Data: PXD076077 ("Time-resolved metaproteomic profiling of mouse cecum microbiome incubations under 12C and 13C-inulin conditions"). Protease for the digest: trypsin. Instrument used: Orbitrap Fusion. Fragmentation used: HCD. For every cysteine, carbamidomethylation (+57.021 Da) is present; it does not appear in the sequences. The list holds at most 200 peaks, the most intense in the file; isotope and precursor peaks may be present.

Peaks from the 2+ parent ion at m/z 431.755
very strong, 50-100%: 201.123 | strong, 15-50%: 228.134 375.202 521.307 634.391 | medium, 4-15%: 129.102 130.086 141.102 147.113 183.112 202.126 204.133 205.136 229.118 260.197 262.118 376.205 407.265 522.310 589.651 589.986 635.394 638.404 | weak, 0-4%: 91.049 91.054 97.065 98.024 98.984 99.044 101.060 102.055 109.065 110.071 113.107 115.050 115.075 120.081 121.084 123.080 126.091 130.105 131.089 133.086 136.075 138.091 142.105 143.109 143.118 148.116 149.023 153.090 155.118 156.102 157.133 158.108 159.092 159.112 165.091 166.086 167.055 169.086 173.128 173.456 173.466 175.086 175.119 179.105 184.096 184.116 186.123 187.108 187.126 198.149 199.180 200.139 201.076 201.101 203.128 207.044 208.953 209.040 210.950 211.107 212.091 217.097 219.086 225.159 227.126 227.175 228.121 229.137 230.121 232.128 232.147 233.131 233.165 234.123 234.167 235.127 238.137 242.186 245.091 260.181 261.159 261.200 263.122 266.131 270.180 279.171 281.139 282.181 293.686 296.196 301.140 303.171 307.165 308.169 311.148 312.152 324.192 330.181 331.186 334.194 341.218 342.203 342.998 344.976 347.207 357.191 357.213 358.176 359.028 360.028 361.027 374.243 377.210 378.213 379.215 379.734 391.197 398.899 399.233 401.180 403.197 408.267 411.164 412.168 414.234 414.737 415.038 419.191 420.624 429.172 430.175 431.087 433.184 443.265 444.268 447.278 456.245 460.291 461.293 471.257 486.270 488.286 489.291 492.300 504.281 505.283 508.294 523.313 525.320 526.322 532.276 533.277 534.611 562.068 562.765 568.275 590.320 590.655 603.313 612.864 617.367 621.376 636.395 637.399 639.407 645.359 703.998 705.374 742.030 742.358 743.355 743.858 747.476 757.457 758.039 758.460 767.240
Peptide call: DLLNFIK
Probability correct: 75%
Alternative assignments: EVINFIK (20%)
Another sequence also explains some of the peaks.
Neutral mass: 861.495 Da
Peak annotations (best match): 120.081 is imm F | 121.084 is imm F 13C | 129.102 is y1-18 | 130.086 is y1-17 | 130.105 is y1-18 13C | 131.089 is y1-17 13C | 147.113 is y1 | 148.116 is y1 13C | 199.180 is int LL-28 | 200.139 is int LN-28 | 201.123 is a2 | 202.126 is a2 13C | 203.128 is a2 13C2 | 211.107 is b2-18 | 227.175 is int LL | 228.134 is int LN | 229.118 is b2 | 229.137 is int LN 13C | 230.121 is b2 13C | 234.123 is int NF-28 | 235.127 is int NF-28 13C | 242.186 is y2-18 | 260.197 is y2 | 261.159 is y4(2+) | 261.200 is y2 13C | 262.118 is int NF | 263.122 is int NF 13C | 324.192 is b3-18 | 341.218 is int LLN | 342.203 is b3 | 374.243 is y6(2+) | 375.202 is int LNF | 376.205 is int LNF 13C | 377.210 is int LNF 13C2 | 407.265 is y3 | 408.267 is y3 13C | 456.245 is b4 | 488.286 is int LLNF | 489.291 is int LLNF 13C | 504.281 is y4-17 | 505.283 is y4-17 13C | 521.307 is y4 | 522.310 is y4 13C | 523.313 is y4 13C2 | 603.313 is b5 | 617.367 is y5-17 | 634.391 is y5 | 635.394 is y5 13C | 636.395 is y5 13C2 | 637.399 is y5 13C3 | 747.476 is y6